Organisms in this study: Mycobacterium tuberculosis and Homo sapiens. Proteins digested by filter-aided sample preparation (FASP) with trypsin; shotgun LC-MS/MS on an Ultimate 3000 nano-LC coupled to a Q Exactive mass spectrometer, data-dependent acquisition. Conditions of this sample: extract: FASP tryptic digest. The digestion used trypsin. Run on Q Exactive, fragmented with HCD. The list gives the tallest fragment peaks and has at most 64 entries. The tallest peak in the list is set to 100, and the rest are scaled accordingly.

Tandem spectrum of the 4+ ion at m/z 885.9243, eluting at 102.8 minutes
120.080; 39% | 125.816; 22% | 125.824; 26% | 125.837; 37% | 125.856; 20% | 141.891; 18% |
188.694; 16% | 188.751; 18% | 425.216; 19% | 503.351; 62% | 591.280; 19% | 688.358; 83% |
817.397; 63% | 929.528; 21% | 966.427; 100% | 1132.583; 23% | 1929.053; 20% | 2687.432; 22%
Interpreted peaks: [(688.358, "y7"), (817.397, "y8"), (1132.583, "y11"), (966.427, "b8"), (120.080, "imm. F")]
Sequence: AM(+15.99)TVDREFPEMNLESVTPMTLTTLEGGNLEAK
Estimated probability: 55%
Lower-ranked matches: none found
Observed mass: 3539.668 Da